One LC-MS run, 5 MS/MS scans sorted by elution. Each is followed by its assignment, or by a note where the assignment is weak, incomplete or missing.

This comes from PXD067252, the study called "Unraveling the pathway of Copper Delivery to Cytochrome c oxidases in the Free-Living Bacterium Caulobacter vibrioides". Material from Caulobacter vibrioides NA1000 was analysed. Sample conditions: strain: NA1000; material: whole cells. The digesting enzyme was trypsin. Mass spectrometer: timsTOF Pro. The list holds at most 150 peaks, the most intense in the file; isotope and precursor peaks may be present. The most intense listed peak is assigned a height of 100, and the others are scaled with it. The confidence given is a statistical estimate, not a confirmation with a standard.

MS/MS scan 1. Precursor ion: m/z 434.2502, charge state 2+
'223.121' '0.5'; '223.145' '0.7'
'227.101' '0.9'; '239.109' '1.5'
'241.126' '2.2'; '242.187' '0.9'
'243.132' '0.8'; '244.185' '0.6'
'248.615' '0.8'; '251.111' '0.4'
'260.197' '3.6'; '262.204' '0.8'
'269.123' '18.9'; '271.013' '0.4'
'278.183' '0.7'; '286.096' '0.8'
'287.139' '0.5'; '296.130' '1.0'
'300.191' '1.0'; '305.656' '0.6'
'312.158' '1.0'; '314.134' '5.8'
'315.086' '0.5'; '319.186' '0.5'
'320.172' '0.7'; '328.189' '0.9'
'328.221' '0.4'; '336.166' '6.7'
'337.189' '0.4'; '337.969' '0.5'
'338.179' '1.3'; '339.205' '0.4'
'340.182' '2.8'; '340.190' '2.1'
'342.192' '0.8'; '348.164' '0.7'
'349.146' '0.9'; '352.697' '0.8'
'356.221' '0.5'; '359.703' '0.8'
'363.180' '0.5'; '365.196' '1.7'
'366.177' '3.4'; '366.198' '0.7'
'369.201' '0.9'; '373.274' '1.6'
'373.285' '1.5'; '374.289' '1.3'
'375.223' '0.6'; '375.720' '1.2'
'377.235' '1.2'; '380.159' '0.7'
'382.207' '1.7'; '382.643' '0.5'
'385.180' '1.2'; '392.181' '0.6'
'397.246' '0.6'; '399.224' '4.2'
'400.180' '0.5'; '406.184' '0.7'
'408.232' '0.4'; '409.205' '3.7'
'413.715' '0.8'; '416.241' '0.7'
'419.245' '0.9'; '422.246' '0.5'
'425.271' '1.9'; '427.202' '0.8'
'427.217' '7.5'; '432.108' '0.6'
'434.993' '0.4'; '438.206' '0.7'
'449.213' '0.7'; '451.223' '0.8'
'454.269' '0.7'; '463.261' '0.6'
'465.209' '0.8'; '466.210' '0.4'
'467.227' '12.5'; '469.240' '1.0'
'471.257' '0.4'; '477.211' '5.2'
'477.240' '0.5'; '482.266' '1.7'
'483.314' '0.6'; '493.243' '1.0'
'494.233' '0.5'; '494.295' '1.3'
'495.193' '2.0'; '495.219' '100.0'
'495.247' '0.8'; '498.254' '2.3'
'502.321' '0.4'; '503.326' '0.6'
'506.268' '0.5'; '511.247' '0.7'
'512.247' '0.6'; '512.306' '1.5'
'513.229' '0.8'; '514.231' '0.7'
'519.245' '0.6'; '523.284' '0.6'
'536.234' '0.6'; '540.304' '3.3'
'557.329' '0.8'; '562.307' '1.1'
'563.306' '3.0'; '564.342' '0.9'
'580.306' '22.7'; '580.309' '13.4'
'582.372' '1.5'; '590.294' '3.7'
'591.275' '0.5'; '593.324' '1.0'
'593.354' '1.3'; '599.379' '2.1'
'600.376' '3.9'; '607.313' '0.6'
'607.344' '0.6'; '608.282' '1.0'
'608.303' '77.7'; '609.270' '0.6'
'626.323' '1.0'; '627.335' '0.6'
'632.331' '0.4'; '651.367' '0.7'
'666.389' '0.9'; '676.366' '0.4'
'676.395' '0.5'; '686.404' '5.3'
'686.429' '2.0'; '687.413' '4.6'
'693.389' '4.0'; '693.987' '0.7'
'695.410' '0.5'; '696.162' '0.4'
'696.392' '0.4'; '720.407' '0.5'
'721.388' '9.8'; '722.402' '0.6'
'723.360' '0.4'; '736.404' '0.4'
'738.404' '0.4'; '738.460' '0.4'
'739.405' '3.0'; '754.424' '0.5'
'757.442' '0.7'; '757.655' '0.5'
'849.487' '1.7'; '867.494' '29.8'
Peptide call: unassigned

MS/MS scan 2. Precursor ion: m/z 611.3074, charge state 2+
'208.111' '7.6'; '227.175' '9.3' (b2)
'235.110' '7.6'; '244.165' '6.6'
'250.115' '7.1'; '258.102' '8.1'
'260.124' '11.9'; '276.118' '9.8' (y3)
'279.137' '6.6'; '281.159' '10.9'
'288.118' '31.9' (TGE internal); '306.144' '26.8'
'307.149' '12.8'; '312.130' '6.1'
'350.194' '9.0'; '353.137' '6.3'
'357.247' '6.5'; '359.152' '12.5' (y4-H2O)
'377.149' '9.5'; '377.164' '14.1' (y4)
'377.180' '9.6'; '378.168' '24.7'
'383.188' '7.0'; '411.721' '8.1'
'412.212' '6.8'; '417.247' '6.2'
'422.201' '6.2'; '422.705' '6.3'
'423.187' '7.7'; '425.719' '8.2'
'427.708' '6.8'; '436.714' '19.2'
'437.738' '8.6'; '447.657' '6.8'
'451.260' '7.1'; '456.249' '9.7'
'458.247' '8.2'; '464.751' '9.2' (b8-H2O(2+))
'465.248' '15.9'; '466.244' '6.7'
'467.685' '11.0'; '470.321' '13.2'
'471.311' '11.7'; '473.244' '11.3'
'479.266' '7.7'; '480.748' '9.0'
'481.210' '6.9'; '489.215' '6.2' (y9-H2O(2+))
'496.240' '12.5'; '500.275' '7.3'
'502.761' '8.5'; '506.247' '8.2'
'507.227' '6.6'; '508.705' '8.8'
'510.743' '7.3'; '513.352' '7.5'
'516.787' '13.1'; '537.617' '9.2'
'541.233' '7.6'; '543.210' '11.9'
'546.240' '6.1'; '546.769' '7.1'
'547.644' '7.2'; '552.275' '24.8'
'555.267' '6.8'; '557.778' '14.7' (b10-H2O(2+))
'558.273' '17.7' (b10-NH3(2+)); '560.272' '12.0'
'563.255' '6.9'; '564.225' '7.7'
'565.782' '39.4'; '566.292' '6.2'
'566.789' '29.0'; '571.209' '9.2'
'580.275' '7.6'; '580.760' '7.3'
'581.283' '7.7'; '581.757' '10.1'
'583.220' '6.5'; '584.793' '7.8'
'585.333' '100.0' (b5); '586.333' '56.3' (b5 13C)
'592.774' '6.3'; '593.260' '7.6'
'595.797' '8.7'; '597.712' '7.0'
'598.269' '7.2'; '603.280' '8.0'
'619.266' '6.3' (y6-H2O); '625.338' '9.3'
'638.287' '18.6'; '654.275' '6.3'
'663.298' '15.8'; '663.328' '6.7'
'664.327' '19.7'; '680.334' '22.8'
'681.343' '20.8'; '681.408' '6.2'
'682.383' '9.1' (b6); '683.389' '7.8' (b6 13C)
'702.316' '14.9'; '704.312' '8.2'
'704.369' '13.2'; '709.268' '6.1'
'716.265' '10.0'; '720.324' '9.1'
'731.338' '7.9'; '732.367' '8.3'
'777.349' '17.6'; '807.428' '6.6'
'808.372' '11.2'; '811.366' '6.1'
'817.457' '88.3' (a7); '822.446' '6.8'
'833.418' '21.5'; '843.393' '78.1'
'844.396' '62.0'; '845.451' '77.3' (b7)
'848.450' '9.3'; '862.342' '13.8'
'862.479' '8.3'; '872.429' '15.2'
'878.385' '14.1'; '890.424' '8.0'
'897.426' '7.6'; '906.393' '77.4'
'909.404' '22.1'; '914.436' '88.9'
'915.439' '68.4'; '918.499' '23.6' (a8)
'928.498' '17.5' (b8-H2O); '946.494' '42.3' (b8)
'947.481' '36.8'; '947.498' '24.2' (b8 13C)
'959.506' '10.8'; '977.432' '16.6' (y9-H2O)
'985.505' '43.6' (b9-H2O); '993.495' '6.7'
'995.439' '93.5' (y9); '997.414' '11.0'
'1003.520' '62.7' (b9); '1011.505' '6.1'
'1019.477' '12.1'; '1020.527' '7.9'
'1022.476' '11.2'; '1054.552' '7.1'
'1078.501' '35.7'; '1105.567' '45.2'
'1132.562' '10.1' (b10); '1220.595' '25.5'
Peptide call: LISRDPYTGEA, probability 99%

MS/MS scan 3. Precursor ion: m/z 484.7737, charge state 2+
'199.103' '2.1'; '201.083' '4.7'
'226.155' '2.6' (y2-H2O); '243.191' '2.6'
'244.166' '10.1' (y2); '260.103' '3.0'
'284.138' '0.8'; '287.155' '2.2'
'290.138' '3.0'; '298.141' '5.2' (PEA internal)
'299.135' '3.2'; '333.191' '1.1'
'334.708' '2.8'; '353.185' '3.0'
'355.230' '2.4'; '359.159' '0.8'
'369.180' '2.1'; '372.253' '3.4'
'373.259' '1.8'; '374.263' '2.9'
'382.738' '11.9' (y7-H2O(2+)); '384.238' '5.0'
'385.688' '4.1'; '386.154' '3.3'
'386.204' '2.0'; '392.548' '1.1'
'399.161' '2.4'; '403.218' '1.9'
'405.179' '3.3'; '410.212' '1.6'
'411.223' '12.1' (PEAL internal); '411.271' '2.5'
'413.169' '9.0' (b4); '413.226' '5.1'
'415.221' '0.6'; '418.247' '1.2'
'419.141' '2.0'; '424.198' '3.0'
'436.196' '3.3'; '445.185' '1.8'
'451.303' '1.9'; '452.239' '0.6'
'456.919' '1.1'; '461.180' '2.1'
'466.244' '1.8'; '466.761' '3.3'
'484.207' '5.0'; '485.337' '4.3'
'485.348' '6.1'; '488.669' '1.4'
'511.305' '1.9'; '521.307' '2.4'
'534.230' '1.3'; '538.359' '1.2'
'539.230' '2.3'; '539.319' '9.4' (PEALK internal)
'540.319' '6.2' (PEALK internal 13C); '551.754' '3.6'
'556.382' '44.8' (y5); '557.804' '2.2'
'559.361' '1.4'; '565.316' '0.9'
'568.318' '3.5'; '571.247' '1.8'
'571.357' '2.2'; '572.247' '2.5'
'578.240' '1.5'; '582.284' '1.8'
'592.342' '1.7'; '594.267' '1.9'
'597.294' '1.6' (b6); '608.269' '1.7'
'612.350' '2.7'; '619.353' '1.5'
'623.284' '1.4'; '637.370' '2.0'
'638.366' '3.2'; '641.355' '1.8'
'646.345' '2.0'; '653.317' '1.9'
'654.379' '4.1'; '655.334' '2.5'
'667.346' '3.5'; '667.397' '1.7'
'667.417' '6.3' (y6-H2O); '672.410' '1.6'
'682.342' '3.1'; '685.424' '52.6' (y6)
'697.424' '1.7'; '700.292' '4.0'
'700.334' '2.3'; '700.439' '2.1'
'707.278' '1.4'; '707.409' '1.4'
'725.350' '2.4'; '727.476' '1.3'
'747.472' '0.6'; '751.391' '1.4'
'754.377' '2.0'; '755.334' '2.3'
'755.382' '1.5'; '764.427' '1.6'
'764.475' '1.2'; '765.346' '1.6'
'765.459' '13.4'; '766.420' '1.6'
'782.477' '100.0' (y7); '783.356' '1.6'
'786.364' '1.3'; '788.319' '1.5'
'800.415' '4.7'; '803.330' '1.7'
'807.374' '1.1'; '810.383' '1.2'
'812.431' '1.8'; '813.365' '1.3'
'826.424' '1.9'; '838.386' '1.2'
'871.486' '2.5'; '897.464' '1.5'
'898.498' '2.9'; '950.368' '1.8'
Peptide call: ADPEALKPK, probability 95%

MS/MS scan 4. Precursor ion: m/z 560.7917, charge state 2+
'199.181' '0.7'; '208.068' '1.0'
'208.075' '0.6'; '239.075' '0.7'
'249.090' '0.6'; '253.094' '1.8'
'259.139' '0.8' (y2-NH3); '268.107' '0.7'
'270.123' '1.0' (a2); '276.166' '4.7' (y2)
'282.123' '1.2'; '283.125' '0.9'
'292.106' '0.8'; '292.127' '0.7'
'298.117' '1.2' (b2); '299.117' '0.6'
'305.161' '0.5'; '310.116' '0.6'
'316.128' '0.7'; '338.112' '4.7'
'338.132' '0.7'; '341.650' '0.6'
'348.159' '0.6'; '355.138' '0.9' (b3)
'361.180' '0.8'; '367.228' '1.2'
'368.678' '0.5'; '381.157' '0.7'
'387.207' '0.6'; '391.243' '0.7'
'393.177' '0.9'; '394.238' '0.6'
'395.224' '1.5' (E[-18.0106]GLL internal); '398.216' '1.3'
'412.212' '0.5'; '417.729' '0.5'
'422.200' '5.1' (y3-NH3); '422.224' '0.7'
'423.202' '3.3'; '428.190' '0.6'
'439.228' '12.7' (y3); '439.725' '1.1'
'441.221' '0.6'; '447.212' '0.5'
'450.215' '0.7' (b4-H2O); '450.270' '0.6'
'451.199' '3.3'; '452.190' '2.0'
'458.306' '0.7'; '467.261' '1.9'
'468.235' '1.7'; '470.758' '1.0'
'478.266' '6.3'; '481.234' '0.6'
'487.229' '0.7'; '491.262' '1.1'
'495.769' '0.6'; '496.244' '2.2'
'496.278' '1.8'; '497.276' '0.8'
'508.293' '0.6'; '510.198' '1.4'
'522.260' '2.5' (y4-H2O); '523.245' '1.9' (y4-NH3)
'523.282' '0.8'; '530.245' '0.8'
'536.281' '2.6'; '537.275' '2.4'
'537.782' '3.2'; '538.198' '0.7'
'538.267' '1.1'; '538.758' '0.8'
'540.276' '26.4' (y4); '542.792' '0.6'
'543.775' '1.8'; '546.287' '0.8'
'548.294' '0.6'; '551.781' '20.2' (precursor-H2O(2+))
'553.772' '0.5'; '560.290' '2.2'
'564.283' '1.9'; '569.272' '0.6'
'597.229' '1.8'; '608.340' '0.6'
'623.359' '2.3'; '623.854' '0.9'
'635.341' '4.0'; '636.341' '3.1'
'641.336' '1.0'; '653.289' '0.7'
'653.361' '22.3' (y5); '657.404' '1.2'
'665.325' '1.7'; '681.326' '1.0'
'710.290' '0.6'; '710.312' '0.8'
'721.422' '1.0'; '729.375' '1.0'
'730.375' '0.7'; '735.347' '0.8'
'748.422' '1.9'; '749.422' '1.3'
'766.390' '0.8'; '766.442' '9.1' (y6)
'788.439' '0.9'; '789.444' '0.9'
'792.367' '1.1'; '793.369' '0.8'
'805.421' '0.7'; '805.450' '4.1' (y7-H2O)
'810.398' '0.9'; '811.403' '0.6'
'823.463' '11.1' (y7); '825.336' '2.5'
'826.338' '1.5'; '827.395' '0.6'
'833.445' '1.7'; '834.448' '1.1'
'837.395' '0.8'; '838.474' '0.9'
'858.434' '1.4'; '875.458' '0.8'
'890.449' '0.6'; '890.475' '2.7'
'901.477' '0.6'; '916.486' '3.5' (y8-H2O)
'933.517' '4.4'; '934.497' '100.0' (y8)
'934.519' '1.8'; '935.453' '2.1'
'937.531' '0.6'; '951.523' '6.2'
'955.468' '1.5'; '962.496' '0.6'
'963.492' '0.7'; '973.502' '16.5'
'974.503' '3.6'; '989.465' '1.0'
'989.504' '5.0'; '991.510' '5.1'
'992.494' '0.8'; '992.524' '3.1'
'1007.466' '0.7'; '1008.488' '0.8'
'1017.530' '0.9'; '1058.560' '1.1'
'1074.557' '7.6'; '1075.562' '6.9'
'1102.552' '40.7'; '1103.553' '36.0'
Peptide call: WE[-18.0106]GLLTYTR, probability 90%

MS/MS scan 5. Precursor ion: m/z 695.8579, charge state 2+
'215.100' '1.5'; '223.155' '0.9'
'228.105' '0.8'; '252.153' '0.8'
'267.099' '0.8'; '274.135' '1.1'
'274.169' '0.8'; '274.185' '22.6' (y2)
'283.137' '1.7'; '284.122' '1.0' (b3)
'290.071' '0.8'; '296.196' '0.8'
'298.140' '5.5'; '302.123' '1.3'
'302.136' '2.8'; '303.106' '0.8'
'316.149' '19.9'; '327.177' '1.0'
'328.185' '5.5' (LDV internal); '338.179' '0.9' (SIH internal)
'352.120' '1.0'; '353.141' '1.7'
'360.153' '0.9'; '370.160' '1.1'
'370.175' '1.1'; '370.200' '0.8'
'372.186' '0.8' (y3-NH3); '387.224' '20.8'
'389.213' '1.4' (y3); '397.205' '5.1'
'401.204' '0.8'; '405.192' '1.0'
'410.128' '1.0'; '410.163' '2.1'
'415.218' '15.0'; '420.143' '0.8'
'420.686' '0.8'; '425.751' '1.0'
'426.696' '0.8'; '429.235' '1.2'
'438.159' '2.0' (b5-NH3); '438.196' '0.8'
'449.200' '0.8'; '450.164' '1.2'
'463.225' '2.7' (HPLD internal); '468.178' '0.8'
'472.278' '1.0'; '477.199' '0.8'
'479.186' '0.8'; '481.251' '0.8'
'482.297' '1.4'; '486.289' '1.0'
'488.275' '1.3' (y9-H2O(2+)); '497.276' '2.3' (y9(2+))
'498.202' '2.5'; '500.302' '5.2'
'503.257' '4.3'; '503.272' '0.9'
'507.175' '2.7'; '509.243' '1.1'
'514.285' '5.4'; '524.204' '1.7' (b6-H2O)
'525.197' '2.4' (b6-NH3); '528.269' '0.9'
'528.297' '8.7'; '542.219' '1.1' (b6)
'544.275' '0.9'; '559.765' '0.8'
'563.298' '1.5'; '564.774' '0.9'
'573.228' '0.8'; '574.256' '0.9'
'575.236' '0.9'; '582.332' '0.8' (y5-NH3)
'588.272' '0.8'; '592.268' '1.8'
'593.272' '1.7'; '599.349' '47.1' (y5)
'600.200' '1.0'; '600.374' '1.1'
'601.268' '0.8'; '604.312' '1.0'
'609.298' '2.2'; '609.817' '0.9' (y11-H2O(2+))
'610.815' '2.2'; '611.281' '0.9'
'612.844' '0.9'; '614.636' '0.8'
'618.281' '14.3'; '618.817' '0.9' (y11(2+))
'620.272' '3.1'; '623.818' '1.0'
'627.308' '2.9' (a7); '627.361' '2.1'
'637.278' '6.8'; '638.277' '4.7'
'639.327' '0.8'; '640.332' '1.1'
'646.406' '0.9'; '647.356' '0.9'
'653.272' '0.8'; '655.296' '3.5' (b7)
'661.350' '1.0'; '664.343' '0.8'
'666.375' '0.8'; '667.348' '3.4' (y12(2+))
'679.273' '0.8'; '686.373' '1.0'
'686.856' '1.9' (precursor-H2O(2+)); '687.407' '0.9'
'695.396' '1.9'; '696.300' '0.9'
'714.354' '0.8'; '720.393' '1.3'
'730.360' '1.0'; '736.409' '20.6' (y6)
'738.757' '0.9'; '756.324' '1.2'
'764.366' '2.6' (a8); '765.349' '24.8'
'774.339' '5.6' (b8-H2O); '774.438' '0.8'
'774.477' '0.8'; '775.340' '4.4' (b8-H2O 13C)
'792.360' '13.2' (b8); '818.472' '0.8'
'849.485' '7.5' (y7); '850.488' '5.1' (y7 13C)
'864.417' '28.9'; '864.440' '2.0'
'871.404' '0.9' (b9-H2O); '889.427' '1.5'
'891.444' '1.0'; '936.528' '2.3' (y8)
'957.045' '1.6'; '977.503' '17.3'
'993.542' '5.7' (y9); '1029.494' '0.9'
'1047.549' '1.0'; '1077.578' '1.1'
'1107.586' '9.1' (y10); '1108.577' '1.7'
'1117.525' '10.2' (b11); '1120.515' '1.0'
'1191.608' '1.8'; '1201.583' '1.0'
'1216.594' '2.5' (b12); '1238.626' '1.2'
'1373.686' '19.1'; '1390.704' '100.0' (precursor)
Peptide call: GPENGSIHPLDVR, probability 99%